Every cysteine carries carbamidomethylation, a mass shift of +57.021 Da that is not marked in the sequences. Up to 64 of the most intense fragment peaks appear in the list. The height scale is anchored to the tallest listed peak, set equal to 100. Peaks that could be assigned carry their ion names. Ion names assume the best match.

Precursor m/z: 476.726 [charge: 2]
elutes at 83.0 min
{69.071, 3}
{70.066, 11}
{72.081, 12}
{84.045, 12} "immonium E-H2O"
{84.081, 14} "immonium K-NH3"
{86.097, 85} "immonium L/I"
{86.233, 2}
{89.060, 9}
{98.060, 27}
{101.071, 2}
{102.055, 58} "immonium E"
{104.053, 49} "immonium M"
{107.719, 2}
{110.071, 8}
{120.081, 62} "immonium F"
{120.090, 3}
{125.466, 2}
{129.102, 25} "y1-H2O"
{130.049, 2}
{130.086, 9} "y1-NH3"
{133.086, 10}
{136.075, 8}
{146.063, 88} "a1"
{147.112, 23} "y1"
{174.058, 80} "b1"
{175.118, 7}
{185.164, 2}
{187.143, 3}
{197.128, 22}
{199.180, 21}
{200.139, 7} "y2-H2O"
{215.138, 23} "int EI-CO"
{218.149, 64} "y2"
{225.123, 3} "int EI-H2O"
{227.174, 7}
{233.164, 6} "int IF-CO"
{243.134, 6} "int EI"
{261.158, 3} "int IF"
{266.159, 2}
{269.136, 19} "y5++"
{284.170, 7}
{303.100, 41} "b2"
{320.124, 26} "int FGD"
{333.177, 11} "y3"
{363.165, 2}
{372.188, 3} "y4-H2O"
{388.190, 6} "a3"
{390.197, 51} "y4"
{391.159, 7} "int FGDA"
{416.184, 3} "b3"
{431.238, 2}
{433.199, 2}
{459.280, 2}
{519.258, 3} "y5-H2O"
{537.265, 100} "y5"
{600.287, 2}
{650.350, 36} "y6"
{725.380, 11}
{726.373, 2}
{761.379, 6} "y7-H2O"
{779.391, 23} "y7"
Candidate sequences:
1. (+42.01)-MEIFGDAK	99%
Modifications: acetylation on the N-terminus | Bond coverage: 7 of 7 | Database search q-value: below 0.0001 | Protein: Beta-ureidopropionase (100114526, A0A7M7G229) | Residues: 1-8 | Organism: Nasonia vitripennis | Order not shown by the fragments: none

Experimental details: The sample was taken from Nasonia vitripennis. enzyme=trypsin. Run on Q Exactive HF.